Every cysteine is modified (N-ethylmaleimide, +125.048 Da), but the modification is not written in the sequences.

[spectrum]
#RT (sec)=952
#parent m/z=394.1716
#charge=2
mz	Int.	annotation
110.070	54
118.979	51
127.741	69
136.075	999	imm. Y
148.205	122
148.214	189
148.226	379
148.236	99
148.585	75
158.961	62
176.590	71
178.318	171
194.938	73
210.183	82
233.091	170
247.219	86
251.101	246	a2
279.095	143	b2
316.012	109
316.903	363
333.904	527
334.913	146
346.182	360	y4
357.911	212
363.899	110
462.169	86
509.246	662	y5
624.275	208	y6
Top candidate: YDYGGGR
Confidence: fairly high
PTMs: none
Backbone bonds with an ion: 3 of 6
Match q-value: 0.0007
Observed mass: 786.329 Da
Order not shown by the fragments: G4-R7

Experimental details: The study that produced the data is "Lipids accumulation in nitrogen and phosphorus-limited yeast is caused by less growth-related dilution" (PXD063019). Species in the dataset: Yarrowia lipolytica and Rhodotorula toruloides. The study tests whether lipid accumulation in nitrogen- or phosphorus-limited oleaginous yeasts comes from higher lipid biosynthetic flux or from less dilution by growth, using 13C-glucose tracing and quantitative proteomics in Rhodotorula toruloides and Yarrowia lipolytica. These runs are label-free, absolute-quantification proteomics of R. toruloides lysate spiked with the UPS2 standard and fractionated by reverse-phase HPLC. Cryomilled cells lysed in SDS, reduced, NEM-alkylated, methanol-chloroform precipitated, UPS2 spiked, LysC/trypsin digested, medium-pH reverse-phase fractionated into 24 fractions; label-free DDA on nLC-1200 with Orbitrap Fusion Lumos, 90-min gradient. The sample: strain: IFO0880; material: cells; method: label-free data-dependent acquisition, Orbitrap Fusion Lumos. Digestion protease: trypsin. Tandem mass spectra were obtained by HCD.